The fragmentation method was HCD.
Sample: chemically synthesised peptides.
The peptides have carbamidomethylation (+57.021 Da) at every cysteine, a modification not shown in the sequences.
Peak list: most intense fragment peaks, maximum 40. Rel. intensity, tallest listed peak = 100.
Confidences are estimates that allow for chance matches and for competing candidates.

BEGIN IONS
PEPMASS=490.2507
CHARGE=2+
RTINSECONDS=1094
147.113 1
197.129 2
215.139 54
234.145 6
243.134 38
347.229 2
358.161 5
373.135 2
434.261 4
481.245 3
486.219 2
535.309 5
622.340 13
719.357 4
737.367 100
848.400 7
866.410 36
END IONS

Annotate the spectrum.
{"y7": 737.367, "a2": 215.139, "b2": 243.134, "y8": 866.410, "y6": 622.340, "y8-H2O": 848.400, "y2": 234.145, "b3": 358.161, "y5": 535.309, "y4": 434.261, "y7-H2O": 719.357, "precursor-H2O^2+": 481.245, "y3": 347.229, "y1": 147.113}

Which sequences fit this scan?
LEDSTSLSK - secure, 99%

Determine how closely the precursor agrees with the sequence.
The error is -0.1 ppm, given a calculated m/z of 490.2508.

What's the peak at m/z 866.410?
m/z: 866.410 | Ion: y8 | Description: the last 8 residues (EDSTSLSK), charge 1+

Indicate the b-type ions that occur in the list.
b2 and b3.